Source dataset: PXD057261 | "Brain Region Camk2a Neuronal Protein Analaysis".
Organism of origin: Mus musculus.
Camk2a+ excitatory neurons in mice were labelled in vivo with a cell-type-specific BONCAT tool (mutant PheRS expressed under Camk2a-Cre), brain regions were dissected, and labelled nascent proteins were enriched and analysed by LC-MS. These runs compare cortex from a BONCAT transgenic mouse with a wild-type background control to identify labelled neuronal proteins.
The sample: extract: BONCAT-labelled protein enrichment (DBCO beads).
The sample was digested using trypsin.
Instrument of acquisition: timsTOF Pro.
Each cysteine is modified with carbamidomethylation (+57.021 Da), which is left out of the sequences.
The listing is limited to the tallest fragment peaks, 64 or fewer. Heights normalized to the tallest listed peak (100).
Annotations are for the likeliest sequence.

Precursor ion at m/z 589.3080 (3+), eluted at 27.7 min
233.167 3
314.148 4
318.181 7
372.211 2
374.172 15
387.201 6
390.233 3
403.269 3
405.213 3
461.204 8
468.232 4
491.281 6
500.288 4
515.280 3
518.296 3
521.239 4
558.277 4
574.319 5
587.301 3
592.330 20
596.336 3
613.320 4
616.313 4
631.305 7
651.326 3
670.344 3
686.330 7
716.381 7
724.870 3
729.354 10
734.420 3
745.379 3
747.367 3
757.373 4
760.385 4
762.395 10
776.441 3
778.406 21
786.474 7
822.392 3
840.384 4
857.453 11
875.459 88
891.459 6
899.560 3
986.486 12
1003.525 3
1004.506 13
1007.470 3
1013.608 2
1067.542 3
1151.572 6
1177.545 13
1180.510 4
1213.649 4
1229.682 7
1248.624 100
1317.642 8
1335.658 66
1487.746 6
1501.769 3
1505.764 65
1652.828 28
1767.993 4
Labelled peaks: {"233.167": "a2", "318.181": "b3", "374.172": "internal-PFE", "390.233": "y3", "405.213": "internal-FGLS", "461.204": "internal-SPFE", "491.281": "y4", "500.288": "b5-18", "518.296": "b5", "574.319": "y5-18", "592.330": "y5", "724.870": "y12^2", "729.354": "internal-PWTTKD", "778.406": "y6", "857.453": "y7-18", "875.459": "y7", "891.459": "b8", "986.486": "y8-18", "1004.506": "y8", "1151.572": "y9", "1248.624": "y10", "1317.642": "y11-18", "1335.658": "y11", "1487.746": "b13-17", "1505.764": "y13", "1652.828": "y14"}
Match: LFGLSPFEPWTTKDK [high]
Formula: C85H124N18O23 | Precursor mass error: -3.7 ppm | Explained intensity: 76% | Backbone bonds with an ion: 12 of 14 | Protein match: NADH dehydrogenase [ubiquinone] 1 alpha subcomplex subunit 9, mitochondrial (Ndufa9, Q9DC69) | Taxon: Mus musculus | Observed mass: 1764.902 Da | Order taken from the database: K13-K15